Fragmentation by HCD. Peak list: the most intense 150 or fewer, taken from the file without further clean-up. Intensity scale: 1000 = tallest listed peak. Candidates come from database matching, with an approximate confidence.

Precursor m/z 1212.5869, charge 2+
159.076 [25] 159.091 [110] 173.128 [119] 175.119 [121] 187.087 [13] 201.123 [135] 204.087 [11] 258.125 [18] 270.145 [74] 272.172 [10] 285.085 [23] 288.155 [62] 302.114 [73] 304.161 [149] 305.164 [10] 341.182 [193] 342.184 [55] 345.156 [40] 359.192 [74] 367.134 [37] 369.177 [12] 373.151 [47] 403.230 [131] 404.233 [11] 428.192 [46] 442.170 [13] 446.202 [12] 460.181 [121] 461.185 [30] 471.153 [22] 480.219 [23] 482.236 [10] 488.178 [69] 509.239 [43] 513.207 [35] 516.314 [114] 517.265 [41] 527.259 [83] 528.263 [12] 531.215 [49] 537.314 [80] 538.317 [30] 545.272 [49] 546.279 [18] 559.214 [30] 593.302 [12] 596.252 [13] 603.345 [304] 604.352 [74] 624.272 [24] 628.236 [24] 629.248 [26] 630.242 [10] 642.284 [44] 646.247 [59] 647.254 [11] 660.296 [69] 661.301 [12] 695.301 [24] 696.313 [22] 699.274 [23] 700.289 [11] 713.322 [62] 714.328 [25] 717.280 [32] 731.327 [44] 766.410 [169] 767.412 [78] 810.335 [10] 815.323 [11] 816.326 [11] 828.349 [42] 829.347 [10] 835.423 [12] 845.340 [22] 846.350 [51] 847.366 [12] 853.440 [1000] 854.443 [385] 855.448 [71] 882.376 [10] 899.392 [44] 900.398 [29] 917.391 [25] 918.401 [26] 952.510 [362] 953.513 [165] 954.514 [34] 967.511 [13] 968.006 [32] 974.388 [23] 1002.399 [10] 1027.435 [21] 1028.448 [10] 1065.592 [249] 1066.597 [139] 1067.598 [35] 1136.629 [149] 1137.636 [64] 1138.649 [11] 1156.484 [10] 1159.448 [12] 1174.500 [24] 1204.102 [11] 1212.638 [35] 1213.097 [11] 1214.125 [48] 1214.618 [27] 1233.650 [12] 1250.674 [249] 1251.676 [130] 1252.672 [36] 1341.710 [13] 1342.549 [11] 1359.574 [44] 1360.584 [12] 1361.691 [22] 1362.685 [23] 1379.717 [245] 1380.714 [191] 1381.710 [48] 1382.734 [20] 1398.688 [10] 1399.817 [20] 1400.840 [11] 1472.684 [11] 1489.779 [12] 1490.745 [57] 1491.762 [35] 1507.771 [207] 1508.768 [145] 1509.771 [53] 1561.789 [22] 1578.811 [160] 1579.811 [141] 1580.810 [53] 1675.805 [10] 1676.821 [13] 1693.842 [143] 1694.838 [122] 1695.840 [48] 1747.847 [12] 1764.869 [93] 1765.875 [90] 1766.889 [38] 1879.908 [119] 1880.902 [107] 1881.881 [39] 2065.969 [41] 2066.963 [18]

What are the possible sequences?
TVSAWDADAQENALVSYSLVER
Probability correct: 0.99

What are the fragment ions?
int(SA)	159.076
immonium W	159.091
a2	173.128
y1	175.119
b2	201.123
int(AW)	258.125
b3-H2O	270.145
b3	288.155
int(WD)	302.114
y2	304.161
y2 13C	305.164
b4-H2O	341.182
b4-H2O 13C	342.184
int(SAW)	345.156
b4	359.192
int(AWD)	373.151
y3	403.230
y3 13C	404.233
int(SAWD)	460.181
int(SAWD) 13C	461.185
int(WDAD)	488.178
y4	516.314
b5-H2O	527.259
b5-H2O 13C	528.263
b5	545.272
b5 13C	546.279
y5	603.345
y5 13C	604.352
b6-H2O	642.284
b6	660.296
b6 13C	661.301
b7-H2O	713.322
b7-H2O 13C	714.328
y6	766.410
y6 13C	767.412
b8-H2O	828.349
b8-H2O 13C	829.347
y7-H2O	835.423
y7	853.440
y7 13C	854.443
y7 13C2	855.448
b9-H2O	899.392
b9-H2O 13C	900.398
b9	917.391
b9 13C	918.401
y8	952.510
y8 13C	953.513
y8 13C2	954.514
y9	1065.592
y9 13C	1066.597
y9 13C2	1067.598
y10	1136.629
y10 13C	1137.636
y10 13C2	1138.649
b11-H2O	1156.484
b11	1174.500
y11-NH3	1233.650
y11	1250.674
y11 13C	1251.676
y11 13C2	1252.672
b13-NH3	1342.549
b13	1359.574
b13 13C	1360.584
y12-NH3	1362.685
y12	1379.717
y12 13C	1380.714
y12 13C2	1381.710
y13-NH3	1490.745
y13	1507.771
y13 13C	1508.768
y13 13C2	1509.771
y14-NH3	1561.789
y14	1578.811
y14 13C	1579.811
y14 13C2	1580.810
y15-NH3	1676.821
y15	1693.842
y15 13C	1694.838
y15 13C2	1695.840
y16-NH3	1747.847
y16	1764.869
y16 13C	1765.875
y16 13C2	1766.889
y17	1879.908
y17 13C	1880.902
y18	2065.969
y18 13C	2066.963

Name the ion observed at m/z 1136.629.
m/z 1136.629 is y10: the last 10 residues (ALVSYSLVER), charge 1+.